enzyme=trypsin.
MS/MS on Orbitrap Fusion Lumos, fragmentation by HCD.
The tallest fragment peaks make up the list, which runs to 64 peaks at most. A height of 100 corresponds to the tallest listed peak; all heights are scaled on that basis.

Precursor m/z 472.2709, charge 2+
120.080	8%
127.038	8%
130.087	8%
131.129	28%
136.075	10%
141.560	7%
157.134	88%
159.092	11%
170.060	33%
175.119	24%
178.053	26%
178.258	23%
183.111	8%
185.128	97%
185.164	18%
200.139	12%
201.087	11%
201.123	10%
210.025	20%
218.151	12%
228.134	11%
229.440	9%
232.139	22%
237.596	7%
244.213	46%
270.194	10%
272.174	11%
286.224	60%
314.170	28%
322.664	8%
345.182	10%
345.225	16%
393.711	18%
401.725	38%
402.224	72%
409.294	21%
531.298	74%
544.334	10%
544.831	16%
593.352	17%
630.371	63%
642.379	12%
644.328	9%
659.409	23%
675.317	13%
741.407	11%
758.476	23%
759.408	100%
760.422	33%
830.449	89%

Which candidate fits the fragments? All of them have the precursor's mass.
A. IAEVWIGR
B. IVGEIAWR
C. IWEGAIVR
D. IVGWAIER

Candidate A. Matching b and y ions: 9 for A, 2 for B, 2 for C and 2 for D.

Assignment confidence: 0.99
Fragment ions:
175.12	y1
232.14	y2
345.23	y3
531.30	y4
630.37	y5
759.41	y6
830.45	y7
185.13	b2
314.17	b3
741.41	y6-18
157.13	a2
201.09	int(AE)
159.09	Imm-W